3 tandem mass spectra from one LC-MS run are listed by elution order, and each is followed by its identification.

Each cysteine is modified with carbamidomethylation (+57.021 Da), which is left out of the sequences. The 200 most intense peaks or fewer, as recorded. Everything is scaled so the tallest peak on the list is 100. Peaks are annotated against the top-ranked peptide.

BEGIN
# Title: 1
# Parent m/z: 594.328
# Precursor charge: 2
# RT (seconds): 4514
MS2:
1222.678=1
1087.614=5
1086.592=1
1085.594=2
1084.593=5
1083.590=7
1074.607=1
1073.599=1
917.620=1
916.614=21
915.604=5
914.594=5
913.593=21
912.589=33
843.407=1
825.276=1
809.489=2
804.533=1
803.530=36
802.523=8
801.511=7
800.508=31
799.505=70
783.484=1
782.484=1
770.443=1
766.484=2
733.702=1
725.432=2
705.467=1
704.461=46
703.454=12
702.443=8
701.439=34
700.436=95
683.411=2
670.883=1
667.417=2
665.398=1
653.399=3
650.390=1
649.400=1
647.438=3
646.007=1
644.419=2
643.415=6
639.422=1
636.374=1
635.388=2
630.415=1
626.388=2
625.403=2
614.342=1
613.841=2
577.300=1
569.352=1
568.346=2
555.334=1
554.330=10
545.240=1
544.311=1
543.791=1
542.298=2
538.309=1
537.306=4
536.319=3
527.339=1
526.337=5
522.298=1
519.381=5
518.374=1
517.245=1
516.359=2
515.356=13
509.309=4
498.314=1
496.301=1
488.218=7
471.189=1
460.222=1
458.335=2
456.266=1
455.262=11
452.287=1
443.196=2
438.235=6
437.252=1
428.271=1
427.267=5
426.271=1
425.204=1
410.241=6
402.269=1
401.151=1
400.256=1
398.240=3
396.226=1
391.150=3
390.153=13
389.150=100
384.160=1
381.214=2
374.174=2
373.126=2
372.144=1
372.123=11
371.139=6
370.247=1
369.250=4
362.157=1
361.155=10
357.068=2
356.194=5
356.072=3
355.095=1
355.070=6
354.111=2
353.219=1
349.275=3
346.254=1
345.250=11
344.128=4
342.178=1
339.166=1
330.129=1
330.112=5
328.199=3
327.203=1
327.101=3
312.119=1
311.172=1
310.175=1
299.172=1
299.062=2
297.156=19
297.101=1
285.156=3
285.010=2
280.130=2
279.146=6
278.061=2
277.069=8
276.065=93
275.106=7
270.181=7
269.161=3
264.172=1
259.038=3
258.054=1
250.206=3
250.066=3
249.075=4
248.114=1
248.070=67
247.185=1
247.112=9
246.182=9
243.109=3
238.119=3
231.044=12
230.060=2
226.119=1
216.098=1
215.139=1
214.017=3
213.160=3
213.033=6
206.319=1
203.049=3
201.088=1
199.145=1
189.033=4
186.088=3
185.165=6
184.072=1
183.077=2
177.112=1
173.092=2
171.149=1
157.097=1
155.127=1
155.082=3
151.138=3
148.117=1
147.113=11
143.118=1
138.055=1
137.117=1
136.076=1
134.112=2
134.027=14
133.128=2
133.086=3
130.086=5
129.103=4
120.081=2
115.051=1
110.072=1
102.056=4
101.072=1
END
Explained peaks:
* 147.11 = y1 +K
* 246.18 = y2 +V
* 345.25 = y3 +V
* 458.34 = y4 +L
* 515.36 = y5 +G
* 643.42 = y6 +Q
* 700.44 = y7 +G
* 799.51 = y8 +V
* 400.26 = y8++
* 912.59 = y9 +L
* 276.07 = b2 +N(deam)C
* 389.15 = b3 +L
* 488.22 = b4 +V
* 545.24 = b5 +G
* 843.41 = b8 +QGL
* 129.10 = y1-H2O
* 130.09 = y1-NH3
* 626.39 = y6-NH3
* 683.41 = y7-NH3
* 782.48 = y8-NH3
* 258.05 = b2-H2O
* 259.04 = b2-NH3
* 371.14 = b3-H2O
* 372.12 = b3-NH3
* 471.19 = b4-NH3
* 248.07 = a2
* 361.16 = a3
* 460.22 = a4
* 517.25 = a5
* 157.10 = int(VG)
* 171.15 = int(VV-CO)
* 185.17 = int(LV-CO)
* 186.09 = int(GQ)
* 199.15 = int(VV)
* 213.16 = int(LV)
* 243.11 = int(GQG)
* 270.18 = int(LVG)
* 285.16 = int(VGQ)
* 299.17 = int(QGL)
* 342.18 = int(VGQG)
* 356.19 = int(GQGL)
* 369.25 = int(GLVV)
* 398.24 = int(LVGQ)
* 101.07 = imm(Q)
* 148.12 = y1 13C
* 247.19 = y2 13C
* 249.08 = a2 13C
* 277.07 = b2 13C
* 346.25 = y3 13C
* 362.16 = a3 13C
* 372.14 = b3-H2O 13C
* 373.13 = b3-NH3 13C
* 390.15 = b3 13C
* 516.36 = y5 13C
* 644.42 = y6 13C
* 701.44 = y7 13C
* 702.44 = y7 13C2
* 783.48 = y8-NH3 13C
* 800.51 = y8 13C
* 801.51 = y8 13C2
* 913.59 = y9 13C
* 914.59 = y9 13C2
* 915.60 = y9 13C3
Interpretation: N(deam)CLVGQGLVVK
Match confidence: 99%
Close rivals: none in contention

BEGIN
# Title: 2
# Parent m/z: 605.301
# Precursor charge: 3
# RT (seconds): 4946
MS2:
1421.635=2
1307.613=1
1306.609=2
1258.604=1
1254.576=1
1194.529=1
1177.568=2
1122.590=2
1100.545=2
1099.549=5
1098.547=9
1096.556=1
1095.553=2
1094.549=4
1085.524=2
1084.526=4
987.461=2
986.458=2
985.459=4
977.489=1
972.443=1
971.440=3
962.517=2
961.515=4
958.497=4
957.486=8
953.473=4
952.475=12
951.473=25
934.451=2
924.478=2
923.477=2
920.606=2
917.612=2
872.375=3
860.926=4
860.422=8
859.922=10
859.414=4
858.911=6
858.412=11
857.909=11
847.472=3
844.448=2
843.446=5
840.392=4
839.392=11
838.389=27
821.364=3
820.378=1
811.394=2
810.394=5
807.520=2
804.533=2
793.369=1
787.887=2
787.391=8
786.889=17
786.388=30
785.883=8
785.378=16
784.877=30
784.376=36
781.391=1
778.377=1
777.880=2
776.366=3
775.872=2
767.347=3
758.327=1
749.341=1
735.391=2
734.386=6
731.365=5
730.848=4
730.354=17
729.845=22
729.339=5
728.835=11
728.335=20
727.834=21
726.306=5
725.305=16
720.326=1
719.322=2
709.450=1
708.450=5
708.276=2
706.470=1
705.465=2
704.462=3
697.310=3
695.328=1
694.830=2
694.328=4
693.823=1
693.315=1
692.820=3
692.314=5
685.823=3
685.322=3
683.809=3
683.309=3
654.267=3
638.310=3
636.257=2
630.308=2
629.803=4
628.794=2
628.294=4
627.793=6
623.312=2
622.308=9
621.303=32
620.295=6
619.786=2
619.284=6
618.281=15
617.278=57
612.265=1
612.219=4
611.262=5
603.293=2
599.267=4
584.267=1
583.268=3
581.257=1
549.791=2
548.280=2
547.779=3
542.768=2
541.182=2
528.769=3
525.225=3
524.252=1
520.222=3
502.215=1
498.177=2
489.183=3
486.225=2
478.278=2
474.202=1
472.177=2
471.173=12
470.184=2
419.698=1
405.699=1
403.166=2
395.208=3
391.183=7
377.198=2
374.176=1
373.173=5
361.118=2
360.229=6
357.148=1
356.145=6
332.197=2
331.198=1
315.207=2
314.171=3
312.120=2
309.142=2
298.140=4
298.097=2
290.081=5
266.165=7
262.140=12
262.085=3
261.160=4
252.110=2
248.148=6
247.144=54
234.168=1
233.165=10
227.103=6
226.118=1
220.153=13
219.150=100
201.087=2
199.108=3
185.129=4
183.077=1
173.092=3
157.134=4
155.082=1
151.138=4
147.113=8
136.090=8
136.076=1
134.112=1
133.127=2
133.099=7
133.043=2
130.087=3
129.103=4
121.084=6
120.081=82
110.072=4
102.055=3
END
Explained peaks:
* 147.11 = y1 +K
* 262.14 = y2 +D
* 391.18 = y3 +Q(deam)
* 520.22 = y4 +E
* 617.28 = y5 +P
* 309.14 = y5++
* 843.45 = y7 +LL
* 957.49 = y8 +N
* 1094.55 = y9 +H
* 547.78 = y9++
* 1254.58 = y10 +C
* 627.79 = y10++
* 692.31 = y11++ +E
* 727.83 = y12++ +A
* 784.38 = y13++ +L
* 857.91 = y14++ +F
* 247.14 = b2 +VF
* 360.23 = b3 +L
* 971.44 = b8
* 486.23 = b8++
* 1084.53 = b9 +L
* 542.77 = b9++
* 129.10 = y1-H2O
* 130.09 = y1-NH3
* 373.17 = y3-H2O
* 502.22 = y4-H2O
* 599.27 = y5-H2O
* 683.31 = y11-H2O++
* 719.32 = y12-NH3++
* 219.15 = a2
* 157.13 = int(LA-CO)
* 173.09 = int(AE-CO)
* 183.08 = int(AE-H2O)
* 185.13 = int(LA)
* 199.11 = int(PE-CO)
* 201.09 = int(AE)
* 227.10 = int(PE)
* 233.17 = int(FL-CO)
* 252.11 = int(HN)
* 261.16 = int(FL)
* 262.09 = int(EC-CO)
* 290.08 = int(EC)
* 298.10 = int(CH)
* 314.17 = int(LAE)
* 332.20 = int(FLA)
* 356.15 = int(PEQ(deam))
* 361.12 = int(AEC)
* 471.17 = int(PEQ(deam)D)
* 474.20 = int(LAEC)
* 478.28 = int(HNLL)
* 498.18 = int(AECH)
* 525.23 = int(CHNL)
* 541.18 = int(ECHN)
* 102.06 = imm(E)
* 110.07 = imm(H)
* 120.08 = imm(F)
* 133.04 = imm(C(cam))
* 121.08 = imm(F) 13C
* 220.15 = a2 13C
* 234.17 = int(FL-CO) 13C
* 248.15 = b2 13C
* 357.15 = int(PEQ(deam)) 13C
* 374.18 = y3-H2O 13C
* 472.18 = int(PEQ(deam)D) 13C
* 548.28 = y9++ 13C
* 618.28 = y5 13C
* 619.28 = y5 13C2
* 628.29 = y10++ 13C
* 628.79 = y10++ 13C2
* 683.81 = y11-H2O++ 13C
* 692.82 = y11++ 13C
* 693.32 = y11++ 13C2
* 693.82 = y11++ 13C3
* 728.34 = y12++ 13C
* 728.84 = y12++ 13C2
* 729.34 = y12++ 13C3
* 784.88 = y13++ 13C
* 785.38 = y13++ 13C2
* 785.88 = y13++ 13C3
* 844.45 = y7 13C
* 858.41 = y14++ 13C
* 858.91 = y14++ 13C2
* 859.41 = y14++ 13C3
* 958.50 = y8 13C
* 972.44 = b8 13C
* 1085.52 = b9 13C
* 1095.55 = y9 13C
* 1096.56 = y9 13C2
Interpretation: VFLAECHNLLPEQ(deam)DK
Match confidence: 99%
Close rivals: none in contention

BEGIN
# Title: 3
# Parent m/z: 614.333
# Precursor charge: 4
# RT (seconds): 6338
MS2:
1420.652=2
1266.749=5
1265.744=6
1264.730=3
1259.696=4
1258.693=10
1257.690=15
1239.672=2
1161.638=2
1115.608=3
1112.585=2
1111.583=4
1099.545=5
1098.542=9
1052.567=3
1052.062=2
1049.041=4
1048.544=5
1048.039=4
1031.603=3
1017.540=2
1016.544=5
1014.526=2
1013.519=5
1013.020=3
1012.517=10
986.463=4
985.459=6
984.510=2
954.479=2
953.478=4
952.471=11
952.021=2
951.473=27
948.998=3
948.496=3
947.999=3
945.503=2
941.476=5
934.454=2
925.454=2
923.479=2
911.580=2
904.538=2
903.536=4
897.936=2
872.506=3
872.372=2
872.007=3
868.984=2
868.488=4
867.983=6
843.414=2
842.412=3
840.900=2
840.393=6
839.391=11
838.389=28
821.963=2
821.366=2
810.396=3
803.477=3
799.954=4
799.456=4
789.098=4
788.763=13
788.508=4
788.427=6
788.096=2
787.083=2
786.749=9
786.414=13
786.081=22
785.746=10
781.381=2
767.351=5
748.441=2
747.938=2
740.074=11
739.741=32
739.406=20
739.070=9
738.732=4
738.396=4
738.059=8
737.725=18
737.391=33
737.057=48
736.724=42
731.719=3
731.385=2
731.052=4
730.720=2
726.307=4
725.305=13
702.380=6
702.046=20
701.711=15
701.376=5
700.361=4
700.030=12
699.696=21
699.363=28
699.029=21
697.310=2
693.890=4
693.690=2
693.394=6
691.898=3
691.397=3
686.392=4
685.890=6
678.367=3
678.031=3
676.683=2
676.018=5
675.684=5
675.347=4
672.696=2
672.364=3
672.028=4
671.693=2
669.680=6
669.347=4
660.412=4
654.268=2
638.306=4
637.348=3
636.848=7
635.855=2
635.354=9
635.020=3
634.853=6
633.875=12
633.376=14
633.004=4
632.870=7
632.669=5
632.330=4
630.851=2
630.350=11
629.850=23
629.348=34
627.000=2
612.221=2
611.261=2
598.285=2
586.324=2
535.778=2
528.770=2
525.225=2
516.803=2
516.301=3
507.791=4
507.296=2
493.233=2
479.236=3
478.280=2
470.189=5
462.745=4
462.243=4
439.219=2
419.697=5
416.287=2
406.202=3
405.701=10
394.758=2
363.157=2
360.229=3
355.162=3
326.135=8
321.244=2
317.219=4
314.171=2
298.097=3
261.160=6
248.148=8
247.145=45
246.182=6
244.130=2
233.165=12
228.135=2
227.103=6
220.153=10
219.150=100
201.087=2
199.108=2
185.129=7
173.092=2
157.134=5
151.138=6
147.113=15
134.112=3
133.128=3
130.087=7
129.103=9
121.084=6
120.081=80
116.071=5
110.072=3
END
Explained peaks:
* 147.11 = y1 +K
* 246.18 = y2 +V
* 317.22 = y3 +A
* 416.29 = y4 +V
* 660.41 = y6 +ML
* 788.51 = y7 +K
* 394.76 = y7++
* 903.54 = y8 +D
* 1031.60 = y9 +Q
* 516.30 = y9++
* 1257.69 = y11 +PE
* 629.35 = y11++
* 685.89 = y12++ +L
* 799.46 = y14++ +NL
* 867.98 = y15++ +H
* 948.00 = y16++ +C
* 632.33 = y16+++
* 1012.52 = y17++ +E
* 675.35 = y17+++
* 1048.04 = y18++ +A
* 699.03 = y18+++
* 736.72 = y19+++ +L
* 785.75 = y20+++ +F
* 247.15 = b2 +VF
* 360.23 = b3 +L
* 129.10 = y1-H2O
* 130.09 = y1-NH3
* 507.30 = y9-H2O++
* 507.79 = y9-NH3++
* 1239.67 = y11-H2O
* 219.15 = a2
* 157.13 = int(LA-CO)
* 173.09 = int(AE-CO)
* 185.13 = int(LA)
* 199.11 = int(PE-CO)
* 201.09 = int(AE)
* 227.10 = int(PE)
* 228.14 = int(NL)
* 233.17 = int(FL-CO)
* 244.13 = int(DK)
* 261.16 = int(FL)
* 298.10 = int(CH)
* 314.17 = int(LAE)
* 355.16 = int(PEQ)
* 470.19 = int(PEQD)
* 478.28 = int(HNLL)
* 525.23 = int(CHNL)
* 598.29 = int(PEQDK)
* 110.07 = imm(H)
* 120.08 = imm(F)
* 121.08 = imm(F) 13C
* 220.15 = a2 13C
* 248.15 = b2 13C
* 516.80 = y9++ 13C
* 629.85 = y11++ 13C
* 630.35 = y11++ 13C2
* 630.85 = y11++ 13C3
* 632.67 = y16+++ 13C
* 633.00 = y16+++ 13C2
* 675.68 = y17+++ 13C
* 676.02 = y17+++ 13C2
* 686.39 = y12++ 13C
* 699.36 = y18+++ 13C
* 699.70 = y18+++ 13C2
* 700.03 = y18+++ 13C3
* 737.06 = y19+++ 13C
* 737.39 = y19+++ 13C2
* 737.73 = y19+++ 13C3
* 786.08 = y20+++ 13C
* 786.41 = y20+++ 13C2
* 786.75 = y20+++ 13C3
* 799.95 = y14++ 13C
* 868.49 = y15++ 13C
* 868.98 = y15++ 13C2
* 904.54 = y8 13C
* 948.50 = y16++ 13C
* 949.00 = y16++ 13C2
* 1013.02 = y17++ 13C
* 1013.52 = y17++ 13C2
* 1048.54 = y18++ 13C
* 1049.04 = y18++ 13C2
* 1258.69 = y11 13C
* 1259.70 = y11 13C2
Interpretation: VFLAECHNLLPEQDKMLVAVK
Match confidence: 99%
Close rivals: none in contention

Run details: Derived from Homo sapiens. Sample conditions: strain: SH-SY5Y; material: cells; genotype: tetracycline-inducible TrkA expression, induced; treatment: NGF, unstimulated control (SILAC mix); method: Q Exactive, triple SILAC labelling; extract: TrkA interactome pull-down; silac time points: 0, 5, 10 min. Proteins were digested with trypsin. Fragmentation was done with HCD.